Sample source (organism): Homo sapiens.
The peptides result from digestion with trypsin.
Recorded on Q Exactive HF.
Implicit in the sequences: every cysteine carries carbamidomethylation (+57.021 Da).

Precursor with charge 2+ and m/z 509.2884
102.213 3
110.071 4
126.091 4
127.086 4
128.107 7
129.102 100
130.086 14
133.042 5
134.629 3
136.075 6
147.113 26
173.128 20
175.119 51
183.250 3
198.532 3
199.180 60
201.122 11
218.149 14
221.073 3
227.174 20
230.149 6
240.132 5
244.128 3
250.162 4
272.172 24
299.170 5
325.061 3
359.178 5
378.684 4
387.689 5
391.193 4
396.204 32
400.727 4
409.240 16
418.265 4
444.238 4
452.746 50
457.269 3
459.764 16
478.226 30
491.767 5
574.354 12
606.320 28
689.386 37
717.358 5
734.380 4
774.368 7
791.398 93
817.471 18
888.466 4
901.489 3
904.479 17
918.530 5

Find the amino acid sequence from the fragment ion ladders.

The precursor's neutral mass is 1016.562 Da, given m/z 509.2884 and charge 2+.

The y series is read from the C-terminus and starts from water plus a proton (19.018):
y1 175.119: +156.101 = R
y3 391.193: +216.074 = a gap, perhaps D + T, or E + S
y4 478.226: +87.033 = S
y5 606.320: +128.094 = K
y6 734.380: +128.060 = Q
y7 791.398: +57.018 = G
y8 904.479: +113.081 = L/I
Delta mass, final y ion to intact peptide (MH+): 113.09 = L/I

Partial sequence: LLGQKS(216.074 Da)R. L is written for L/I.

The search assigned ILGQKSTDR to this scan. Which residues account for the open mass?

216.074 = TD (calculated 216.075)
Total: 1016.561 Da calculated, 1016.562 Da from the precursor.

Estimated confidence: 99%
Fragment assignments:
y1+ 175.119
y3+ 391.193
y4+ 478.226
y5+ 606.320
y6+ 734.380
y7+ 791.398
y7++ 396.204
y8+ 904.479
y8++ 452.746
b2+ 227.174
y6-NH3+ 717.358
y6-NH3++ 359.178
y7-NH3+ 774.368
y7-NH3++ 387.689
a2+ 199.180
LGQ internal 299.170
Apparently also in the isolation window: VTKDGVTVAK [z=2] - y1+ 147.113, b2+ 201.122, y2+ 218.149, y4+ 418.265, y6+ 574.354, y7+ 689.386, y9+ 918.530